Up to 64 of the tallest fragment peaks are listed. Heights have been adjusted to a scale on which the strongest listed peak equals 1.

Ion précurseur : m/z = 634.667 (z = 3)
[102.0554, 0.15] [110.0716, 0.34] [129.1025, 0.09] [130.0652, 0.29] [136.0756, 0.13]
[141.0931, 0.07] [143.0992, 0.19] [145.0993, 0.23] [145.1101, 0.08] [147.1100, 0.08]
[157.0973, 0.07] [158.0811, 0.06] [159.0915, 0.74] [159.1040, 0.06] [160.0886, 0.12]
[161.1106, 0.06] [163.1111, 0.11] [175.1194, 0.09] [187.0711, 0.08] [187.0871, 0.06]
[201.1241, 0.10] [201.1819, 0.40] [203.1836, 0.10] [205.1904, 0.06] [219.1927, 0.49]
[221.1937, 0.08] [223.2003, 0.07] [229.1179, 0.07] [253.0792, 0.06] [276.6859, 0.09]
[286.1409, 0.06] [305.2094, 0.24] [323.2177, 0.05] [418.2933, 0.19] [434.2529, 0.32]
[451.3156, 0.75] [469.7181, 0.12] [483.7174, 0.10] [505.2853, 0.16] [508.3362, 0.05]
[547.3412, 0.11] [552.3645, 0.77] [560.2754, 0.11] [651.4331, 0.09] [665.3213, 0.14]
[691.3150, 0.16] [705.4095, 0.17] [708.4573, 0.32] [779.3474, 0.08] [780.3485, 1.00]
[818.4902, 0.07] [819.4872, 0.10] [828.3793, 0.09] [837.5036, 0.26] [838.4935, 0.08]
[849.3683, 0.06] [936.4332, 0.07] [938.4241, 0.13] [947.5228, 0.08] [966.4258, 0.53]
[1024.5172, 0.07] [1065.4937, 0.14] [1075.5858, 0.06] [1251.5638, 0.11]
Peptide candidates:
1. [iTRAQ8plex]-EAC[Carbamidomethyl]DWVEGVTK[iTRAQ8plex] [confident, 99%]
Calculated monoisotopic mass: 1900.9814 Da
Bond coverage: 9 of 10
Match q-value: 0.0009
Observed mass: 1900.979 Da
Peak labels: 451.3156: y1 | 552.3645: y2 | 276.6859: y2++ | 651.4331: y3 | 708.4573: y4 | 837.5036: y5 | 434.2529: b1 | 665.3213: b3 | 780.3485: b4 | 966.4258: b5 | 1065.4937: b6 | 1251.5638: b8 | 819.4872: y5-H2O | 129.1025: internal GV-CO | 157.0973: internal GV | 187.0711: internal EG | 201.1241: internal VT | 229.1179: internal VE | 286.1409: internal VEG | 102.0554: Imm-E | 159.0915: Imm-W | 305.2094: whole tag
Likely interfering peptide: [iTRAQ8plex]-TVEAIEQHMAEGQR, 3+, precursor 634.99. Ions: 175.1194: y1 | 560.2754: y5 | 691.3150: y6 | 705.4095: b4 | 818.4902: b5 | 828.3793: y7 | 1075.5858: b7

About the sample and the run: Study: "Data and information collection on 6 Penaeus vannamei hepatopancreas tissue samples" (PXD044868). Sample source (organism): Penaeus vannamei. Experimental condition: material: hepatopancreas; treatment: white spot syndrome virus infection; time: 12 h post infection. Proteins were proteolysed with trypsin. Data were collected on Q Exactive HF.